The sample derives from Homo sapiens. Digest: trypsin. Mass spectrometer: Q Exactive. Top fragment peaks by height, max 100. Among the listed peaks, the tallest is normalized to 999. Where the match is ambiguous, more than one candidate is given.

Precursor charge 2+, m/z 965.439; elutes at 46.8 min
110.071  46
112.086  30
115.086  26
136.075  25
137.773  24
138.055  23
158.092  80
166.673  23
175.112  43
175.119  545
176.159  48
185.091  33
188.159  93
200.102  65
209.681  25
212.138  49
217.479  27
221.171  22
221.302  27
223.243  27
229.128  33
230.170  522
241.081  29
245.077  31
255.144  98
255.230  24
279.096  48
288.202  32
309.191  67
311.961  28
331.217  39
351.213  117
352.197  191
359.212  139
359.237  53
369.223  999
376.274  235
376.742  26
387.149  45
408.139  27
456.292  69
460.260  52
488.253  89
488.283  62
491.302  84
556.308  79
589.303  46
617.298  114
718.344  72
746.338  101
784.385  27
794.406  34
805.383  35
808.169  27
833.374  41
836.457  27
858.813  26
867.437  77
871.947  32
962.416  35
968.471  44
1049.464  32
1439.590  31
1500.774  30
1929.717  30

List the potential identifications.
(tmt)-EEEESESSTSDDK(tmt)
Certainty: highly likely

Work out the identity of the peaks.
230.170 → tag ion
331.217 → a1
359.212 → b1
376.274 → y1
460.260 → a2
488.253 → b2
491.302 → y2
589.303 → a3
617.298 → b3
718.344 → a4
746.338 → b4
794.406 → y5
833.374 → b5
962.416 → b6
968.471 → y7
1439.590 → b11

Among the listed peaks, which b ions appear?
b1, b2, b3, b4, b5, b6 and b11.

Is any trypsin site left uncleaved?
No.

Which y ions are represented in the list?
y1, y2, y5 and y7.

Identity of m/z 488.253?
m/z 488.253 is labelled b2, which refers to the first 2 residues (EE), charge 1+.